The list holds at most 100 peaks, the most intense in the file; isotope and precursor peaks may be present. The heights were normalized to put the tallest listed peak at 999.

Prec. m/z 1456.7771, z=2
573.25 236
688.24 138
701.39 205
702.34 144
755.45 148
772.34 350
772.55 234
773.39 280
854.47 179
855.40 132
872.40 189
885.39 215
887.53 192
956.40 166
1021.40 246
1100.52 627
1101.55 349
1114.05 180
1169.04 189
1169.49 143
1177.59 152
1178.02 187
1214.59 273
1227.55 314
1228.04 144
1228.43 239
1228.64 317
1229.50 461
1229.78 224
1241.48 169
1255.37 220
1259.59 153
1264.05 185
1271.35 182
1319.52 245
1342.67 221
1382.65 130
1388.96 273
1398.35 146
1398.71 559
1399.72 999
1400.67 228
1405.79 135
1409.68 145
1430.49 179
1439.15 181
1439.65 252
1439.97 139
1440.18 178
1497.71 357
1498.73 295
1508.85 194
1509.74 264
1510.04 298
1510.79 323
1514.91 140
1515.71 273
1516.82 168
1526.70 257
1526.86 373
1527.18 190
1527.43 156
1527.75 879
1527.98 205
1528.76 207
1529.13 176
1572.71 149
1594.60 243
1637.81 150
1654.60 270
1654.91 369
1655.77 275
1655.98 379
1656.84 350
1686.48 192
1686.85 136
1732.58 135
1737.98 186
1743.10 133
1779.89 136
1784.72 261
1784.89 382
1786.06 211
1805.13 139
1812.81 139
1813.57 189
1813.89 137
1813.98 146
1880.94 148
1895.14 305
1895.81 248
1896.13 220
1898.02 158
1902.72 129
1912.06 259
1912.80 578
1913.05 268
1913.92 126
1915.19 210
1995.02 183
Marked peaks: 573.25 y5, 688.24 b6, 701.39 y6, 772.34 y7, 854.47 b8-18, 872.40 b8, 885.39 y8, 1100.52 y10, 1101.55 y10+i, 1177.59 y21^2, 1227.55 y22^2, 1228.64 y11, 1241.48 b11-17, 1398.71 y13, 1497.71 b13-17, 1498.73 b13-17+i, 1509.74 y14-17, 1526.86 y14, 1654.91 y15, 1655.77 y15+i, 1912.06 y17
Top hit: FQLAVEALEQEKQGLQSQIAQVLEGR
Chance of being right: 0.99
Modified residues: none
Formula: C127H210N36O42
Calculated monoisotopic mass: 2911.5403 Da
Precursor mass error: -0.2 ppm
Bonds covered: 14 of 25
Source protein: Nestin (NES, P48681)
Protein positions: 260-285
Protein's organism: Homo sapiens
Precursor neutral mass: 2911.540 Da

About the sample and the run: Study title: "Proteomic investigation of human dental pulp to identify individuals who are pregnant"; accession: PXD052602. Organism: Homo sapiens. The sample: material: dental pulp. Enzyme: trypsin. The spectra come from LTQ Orbitrap Elite, and fragmentation was by CID. MS2 resolution: low (0.5 m/z tolerance).